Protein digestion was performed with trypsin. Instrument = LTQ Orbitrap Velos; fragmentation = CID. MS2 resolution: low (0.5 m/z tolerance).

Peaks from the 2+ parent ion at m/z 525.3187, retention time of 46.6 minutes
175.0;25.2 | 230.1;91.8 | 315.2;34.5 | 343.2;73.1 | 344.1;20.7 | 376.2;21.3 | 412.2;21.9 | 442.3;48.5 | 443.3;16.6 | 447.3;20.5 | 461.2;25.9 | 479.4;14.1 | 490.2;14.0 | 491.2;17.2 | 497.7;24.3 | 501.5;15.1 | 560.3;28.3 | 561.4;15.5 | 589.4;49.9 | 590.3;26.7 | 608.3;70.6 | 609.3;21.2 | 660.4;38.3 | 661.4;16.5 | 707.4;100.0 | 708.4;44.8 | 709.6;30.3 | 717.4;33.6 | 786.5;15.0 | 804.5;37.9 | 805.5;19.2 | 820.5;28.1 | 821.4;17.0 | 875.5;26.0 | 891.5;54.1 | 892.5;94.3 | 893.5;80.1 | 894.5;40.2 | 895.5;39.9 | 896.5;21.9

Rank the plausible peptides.
[+229.1629]-LVFAGSAR
Certainty: confident

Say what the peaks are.
ion	m/z
y1	175.0
a1	315.2
b1	343.2
b2	442.3
b2 13C	443.3
y5	461.2
b3	589.4
y6	608.3
y6 13C	609.3
b4	660.4
b4 13C	661.4
y7	707.4
y7 13C	708.4
b5	717.4
b6-H2O	786.5
b6	804.5
b6 13C	805.5
b7	875.5

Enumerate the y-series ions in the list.
y1, y5, y6 and y7.

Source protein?
Uncharacterized protein (PECAL_1P06990, A0A8J2WPZ4), residues 28 to 35.

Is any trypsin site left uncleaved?
Missed cleavages: none.